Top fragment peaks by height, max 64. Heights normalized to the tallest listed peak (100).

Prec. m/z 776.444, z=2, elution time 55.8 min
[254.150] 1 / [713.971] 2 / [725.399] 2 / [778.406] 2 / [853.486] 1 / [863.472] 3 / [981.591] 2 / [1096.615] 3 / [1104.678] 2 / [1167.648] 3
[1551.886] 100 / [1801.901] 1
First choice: ATVLADKKGQFVFK
Reliability: probable
Calculated mass: 1550.8821 Da
Backbone bonds with an ion: 5 of 13
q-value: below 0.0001
Protein's organism: Pseudomonas fluorescens
Order not fixed by the main ion series: A1-L4, G9-K14
Identified fragments:
y6: 725.399
y7: 853.486
y8: 981.591
y9: 1096.615
y10: 1167.648
b3-H2O: 254.150
precursor: 1551.886

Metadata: The sample derives from Pseudomonas fluorescens. Sample details: material: cells; medium: BHI broth; time: 24 h growth; extract: whole-cell lysate, tryptic digest. Proteins were cut into peptides with trypsin. MS/MS acquired on TripleTOF 6600.